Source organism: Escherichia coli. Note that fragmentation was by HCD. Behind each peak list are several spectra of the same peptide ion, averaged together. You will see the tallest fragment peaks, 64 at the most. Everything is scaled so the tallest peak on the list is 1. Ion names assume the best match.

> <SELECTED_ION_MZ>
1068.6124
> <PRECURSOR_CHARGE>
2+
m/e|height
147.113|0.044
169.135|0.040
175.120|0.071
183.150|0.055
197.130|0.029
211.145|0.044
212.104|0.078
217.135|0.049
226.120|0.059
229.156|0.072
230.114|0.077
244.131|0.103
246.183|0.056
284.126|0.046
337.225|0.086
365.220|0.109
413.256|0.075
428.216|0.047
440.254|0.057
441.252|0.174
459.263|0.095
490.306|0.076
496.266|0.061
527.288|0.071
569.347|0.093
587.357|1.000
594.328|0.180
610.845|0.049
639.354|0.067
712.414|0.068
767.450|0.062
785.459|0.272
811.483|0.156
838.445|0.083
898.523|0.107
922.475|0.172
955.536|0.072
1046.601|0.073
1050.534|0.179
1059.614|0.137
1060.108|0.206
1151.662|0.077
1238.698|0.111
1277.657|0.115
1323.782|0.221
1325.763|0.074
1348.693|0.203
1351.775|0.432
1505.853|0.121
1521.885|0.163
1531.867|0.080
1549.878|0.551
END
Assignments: 147.113 -> y1, 169.135 -> internal PV-28, 183.150 -> internal LP-28, 197.130 -> internal PV, 211.145 -> internal LP, 226.120 -> internal VSG-18, 229.156 -> y2-17, 244.131 -> internal VSG, 246.183 -> y2, 441.252 -> internal PPFV, 490.306 -> y4, 587.357 -> y5, 610.845 -> b13-18^2+, 639.354 -> internal PTPPFV, 712.414 -> b7, 767.450 -> y7-18, 785.459 -> y7, 811.483 -> b8, 898.523 -> b9, 955.536 -> b10, 1059.614 -> p-18^2+, 1060.108 -> p-17^2+, 1151.662 -> b12, 1238.698 -> b13, 1323.782 -> a14, 1325.763 -> y13, 1351.775 -> b14, 1521.885 -> a16, 1531.867 -> b16-18, 1549.878 -> b16
Possible sequences:
1. RGANVTLVSGPVSLPTPPFVK | 0.99
Molecular formula: C98H162N26O27 | Calculated mass: 2135.2103 Da | Explained intensity: 69% | Bonds covered: 11 of 20 | From protein: Coenzyme A biosynthesis bifunctional protein CoaBC (coaBC, P0ABQ0) | Residues: 227-247 | Stretches of unproven order: R1-L7, P11-V12, P15-T16, P18-F19